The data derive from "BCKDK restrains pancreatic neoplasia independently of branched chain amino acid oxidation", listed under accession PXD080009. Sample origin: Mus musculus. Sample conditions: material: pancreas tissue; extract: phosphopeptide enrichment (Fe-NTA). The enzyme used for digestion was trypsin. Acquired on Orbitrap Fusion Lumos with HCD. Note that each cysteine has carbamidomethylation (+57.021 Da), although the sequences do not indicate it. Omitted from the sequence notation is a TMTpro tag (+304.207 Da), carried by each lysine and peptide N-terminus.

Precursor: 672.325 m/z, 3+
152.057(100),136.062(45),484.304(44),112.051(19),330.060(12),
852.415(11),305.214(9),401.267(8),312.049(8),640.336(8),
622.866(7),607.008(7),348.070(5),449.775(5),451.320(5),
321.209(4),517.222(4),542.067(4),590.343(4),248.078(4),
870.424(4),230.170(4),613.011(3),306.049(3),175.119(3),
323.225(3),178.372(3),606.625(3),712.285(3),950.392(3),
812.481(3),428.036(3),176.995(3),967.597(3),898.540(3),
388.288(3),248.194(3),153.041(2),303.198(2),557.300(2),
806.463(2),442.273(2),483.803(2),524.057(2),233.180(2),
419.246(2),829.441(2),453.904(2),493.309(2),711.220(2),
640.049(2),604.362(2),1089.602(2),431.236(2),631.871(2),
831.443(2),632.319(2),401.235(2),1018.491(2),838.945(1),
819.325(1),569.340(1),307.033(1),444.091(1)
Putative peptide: HDT(+79.97)PDPS(+79.97)PPRK
Confidence in the match: 99%
Also possible: n/a
Molecular formula: C69[13C]14H135N19[15N]4O30P2 | Calculated mass: 2013.9572 Da | Explained intensity: 24% | Bond coverage: 5 of 10 | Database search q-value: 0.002 | Organism: Mus musculus | Precursor neutral mass: 2013.953 Da
Annotated peaks: 451.32 is y1, 401.27 is y4 2+, 442.27 is b1, 557.30 is b2, 950.39 is b5, 967.60 is y6-H3PO4, 484.30 is y6-H3PO4 2+, 590.34 is y8-H3PO4 2+, 640.34 is b3-H3PO4, 852.42 is b5-H3PO4, 305.21 is intact tag